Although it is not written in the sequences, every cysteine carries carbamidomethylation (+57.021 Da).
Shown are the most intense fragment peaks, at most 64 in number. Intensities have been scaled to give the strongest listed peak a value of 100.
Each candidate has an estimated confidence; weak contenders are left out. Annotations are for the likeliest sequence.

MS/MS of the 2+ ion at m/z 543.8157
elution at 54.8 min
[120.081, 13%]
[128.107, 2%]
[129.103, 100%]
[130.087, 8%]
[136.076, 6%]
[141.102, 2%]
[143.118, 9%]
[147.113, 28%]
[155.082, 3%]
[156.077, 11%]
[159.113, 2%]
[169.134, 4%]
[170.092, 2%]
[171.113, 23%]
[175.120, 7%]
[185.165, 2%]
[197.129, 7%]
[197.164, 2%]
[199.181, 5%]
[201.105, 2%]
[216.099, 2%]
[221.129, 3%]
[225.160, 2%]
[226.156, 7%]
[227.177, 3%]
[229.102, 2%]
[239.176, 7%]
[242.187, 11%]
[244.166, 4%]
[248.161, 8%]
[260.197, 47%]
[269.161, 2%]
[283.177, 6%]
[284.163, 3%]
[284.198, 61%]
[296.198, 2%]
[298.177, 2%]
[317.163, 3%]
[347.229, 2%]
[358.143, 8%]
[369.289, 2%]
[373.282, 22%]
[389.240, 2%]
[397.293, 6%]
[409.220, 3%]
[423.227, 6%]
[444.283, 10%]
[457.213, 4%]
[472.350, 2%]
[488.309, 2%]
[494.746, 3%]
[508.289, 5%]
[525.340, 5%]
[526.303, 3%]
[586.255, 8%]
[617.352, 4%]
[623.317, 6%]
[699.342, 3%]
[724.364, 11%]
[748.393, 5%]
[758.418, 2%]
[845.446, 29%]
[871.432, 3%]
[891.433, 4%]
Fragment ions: 147.113: y1+ | 260.197: y2+ | 389.240: y3+ | 488.309: y4+ | 617.352: y5+ | 748.393: y6+ | 845.446: y7+ | 423.227: y7++ | 242.187: b2+ | 129.103: y1-H2O+ | 130.087: y1-NH3+ | 225.160: b2-NH3+ | 358.143: internal PME | 457.213: internal PMEV | 586.255: internal PMEVE | 699.342: internal PMEVEL
Rank 1: LKPMEVELK
Confidence in the match: 99%
Mods: none
Molecular formula: C49H87N11O14S
Calculated monoisotopic mass: 1085.6155 Da
Share of listed intensity explained: 47%
Bond coverage: 7 of 8
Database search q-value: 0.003
Taxon: Bombyx mori
Residues the ladder does not order: L1-K2

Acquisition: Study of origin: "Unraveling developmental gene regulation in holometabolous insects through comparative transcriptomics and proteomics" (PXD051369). Biological source: Bombyx mori. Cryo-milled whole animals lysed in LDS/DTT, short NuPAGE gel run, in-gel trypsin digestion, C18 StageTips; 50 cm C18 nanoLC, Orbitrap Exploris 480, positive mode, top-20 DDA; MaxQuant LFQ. Recorded for this sample: material: whole animal; time: pupa, day 3 post-pupation; stage: pupa. The enzyme used for digestion was trypsin. Recorded with HCD fragmentation (instrument: Orbitrap Exploris 480).